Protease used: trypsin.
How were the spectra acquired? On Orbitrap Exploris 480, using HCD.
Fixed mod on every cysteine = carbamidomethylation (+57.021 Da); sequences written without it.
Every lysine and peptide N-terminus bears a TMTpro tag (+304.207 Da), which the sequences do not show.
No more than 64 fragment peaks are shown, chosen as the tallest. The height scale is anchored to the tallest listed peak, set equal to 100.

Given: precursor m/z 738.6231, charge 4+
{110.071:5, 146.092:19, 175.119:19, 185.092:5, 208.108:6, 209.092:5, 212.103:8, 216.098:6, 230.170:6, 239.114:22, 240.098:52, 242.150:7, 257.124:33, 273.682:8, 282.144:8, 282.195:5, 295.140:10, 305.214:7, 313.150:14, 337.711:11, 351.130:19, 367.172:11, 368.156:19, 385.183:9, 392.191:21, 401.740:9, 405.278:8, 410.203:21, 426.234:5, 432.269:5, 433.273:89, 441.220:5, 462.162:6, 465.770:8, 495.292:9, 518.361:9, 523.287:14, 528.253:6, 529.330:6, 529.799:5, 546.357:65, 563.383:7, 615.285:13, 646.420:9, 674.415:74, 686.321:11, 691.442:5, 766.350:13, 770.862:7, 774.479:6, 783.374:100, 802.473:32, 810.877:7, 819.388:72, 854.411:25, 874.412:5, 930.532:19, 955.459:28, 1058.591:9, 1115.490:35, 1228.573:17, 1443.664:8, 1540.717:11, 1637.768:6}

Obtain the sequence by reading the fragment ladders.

The precursor appears at m/z 738.6231 with charge 4+; its neutral mass is 2950.463 Da.

Stepping through the y ions from the C-terminus, beginning from water plus a proton (19.018):
y1 175.119: +156.101 = R
y3 441.220: +266.101 = perhaps E + H (order unknown)
y4 528.253: +87.033 = S
y5 615.285: +87.032 = S
y6 686.321: +71.036 = A
y7 783.374: +97.053 = P
y8 854.411: +71.037 = A
y9 955.459: +101.048 = T
y10 1115.490: +160.031 = C(+57.02)
y11 1228.573: +113.083 = L/I
y13 1443.664: +215.091 = perhaps N + T, or Q + S (order unknown)
y14 1540.717: +97.053 = P
y15 1637.768: +97.051 = P
From the last y ion to the intact peptide (MH+): 1313.70 = an unread stretch

b ions in order from the N-terminus, measured from a proton (1.007):
b1 433.273: +432.266 = Q with the terminal +304.21
b2 546.357: +113.084 = L/I
b3 674.415: +128.058 = Q
b4 802.473: +128.058 = Q
b5 930.532: +128.059 = Q
b6 1058.591: +128.059 = Q

From b 1058.591, y 1637.768 and the neutral mass: 256.12 = perhaps Q + Q

Together the steps give QLQQQQ[256.12 Da]PP[215.091 Da]LCTAPASS[266.101 Da]R, with each open stretch written as its mass. Leu and Ile weigh the same, so both are written L.

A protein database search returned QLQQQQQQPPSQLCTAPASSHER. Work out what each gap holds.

Gap 256.12 -> QQ (256.117)
Gap 215.091 -> SQ (215.091)
Gap 266.101 -> HE (266.102)
Its calculated mass is 2950.464 Da, and the precursor gives 2950.463.

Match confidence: 99%
Identified fragments:
- immonium H, 110.071
- y(1), 175.119
- PS internal, 185.092
- SQ internal, 216.098
- LQ internal, 242.150
- QQ internal, 257.124
- PPS internal, 282.144
- PSQ-18 internal, 295.140
- whole tag, 305.214
- PSQ internal, 313.150
- QQQ internal, 385.183
- y(7)^2, 392.191
- a(1), 405.278
- QPPS internal, 410.203
- PSQL internal, 426.234
- b(1), 433.273
- y(3), 441.220
- a(2), 518.361
- PPSQL internal, 523.287
- y(4), 528.253
- b(2)-17, 529.330
- b(2), 546.357
- y(5), 615.285
- a(3), 646.420
- b(3), 674.415
- y(6), 686.321
- y(7)-17, 766.350
- y(14)^2, 770.862
- a(4), 774.479
- y(7), 783.374
- b(4), 802.473
- y(15)-17^2, 810.877
- y(15)^2, 819.388
- y(8), 854.411
- y(16)-18^2, 874.412
- b(5), 930.532
- y(9), 955.459
- b(6), 1058.591
- y(10), 1115.490
- y(11), 1228.573
- y(13), 1443.664
- y(14), 1540.717
- y(15), 1637.768